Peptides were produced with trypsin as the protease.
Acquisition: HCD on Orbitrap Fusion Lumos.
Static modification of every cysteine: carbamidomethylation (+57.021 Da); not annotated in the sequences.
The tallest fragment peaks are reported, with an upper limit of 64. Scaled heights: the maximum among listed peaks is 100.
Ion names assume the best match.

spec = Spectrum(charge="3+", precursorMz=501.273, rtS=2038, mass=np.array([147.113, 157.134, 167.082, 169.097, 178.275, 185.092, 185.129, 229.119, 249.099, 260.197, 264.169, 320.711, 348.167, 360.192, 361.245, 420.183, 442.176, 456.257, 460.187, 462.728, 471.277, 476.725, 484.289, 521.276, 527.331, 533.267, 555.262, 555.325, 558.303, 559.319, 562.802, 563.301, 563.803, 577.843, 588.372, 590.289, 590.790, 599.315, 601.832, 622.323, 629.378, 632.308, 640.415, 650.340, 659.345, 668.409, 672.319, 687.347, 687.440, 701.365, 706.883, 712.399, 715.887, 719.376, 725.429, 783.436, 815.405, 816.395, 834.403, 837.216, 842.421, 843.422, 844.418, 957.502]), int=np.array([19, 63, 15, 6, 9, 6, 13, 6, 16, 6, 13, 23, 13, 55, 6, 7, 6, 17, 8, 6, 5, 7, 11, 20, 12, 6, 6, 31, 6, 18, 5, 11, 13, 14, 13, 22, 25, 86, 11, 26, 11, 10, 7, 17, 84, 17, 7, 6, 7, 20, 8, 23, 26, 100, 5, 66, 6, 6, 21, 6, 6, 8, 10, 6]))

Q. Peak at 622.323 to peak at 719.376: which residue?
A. Between the peaks lies a gap of 97.053, matching proline (P), for which the residue mass is 97.053.

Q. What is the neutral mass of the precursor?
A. Evaluating 3 × (m/z − 1.00728) gives 1500.797 Da.

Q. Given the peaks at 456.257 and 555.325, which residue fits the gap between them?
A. The match is valine (V): gap 99.068, residue mass 99.068.

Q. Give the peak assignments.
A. 147.11 (y1 +K) | 260.20 (y2 +I) | 361.25 (y3 +T) | 521.28 (y4 +C) | 622.32 (y5 +T) | 719.38 (y6 +P) | 360.19 (y6 2+) | 834.40 (y7 +D) | 601.83 (y10 2+ +RVL) | 659.35 (y11 2+ +D) | 715.89 (y12 2+ +L) | 185.13 (b2 +AL) | 456.26 (b4 +DR) | 555.33 (b5 +V) | 668.41 (b6 +L) | 783.44 (b7 +D) | 701.37 (y6-H2O) | 816.40 (y7-H2O) | 650.34 (y11-H2O 2+) | 706.88 (y12-H2O 2+) | 157.13 (a2) | 527.33 (a5) | 640.42 (a6) | 229.12 (int(LD)) | 460.19 (int(PTCT)) | 484.29 (int(LDRV))

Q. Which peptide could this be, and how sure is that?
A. ALDRVLDPTCTIK
Assignment confidence: 0.99
Alternatives: none in contention

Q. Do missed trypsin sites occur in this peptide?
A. 1, namely after R4.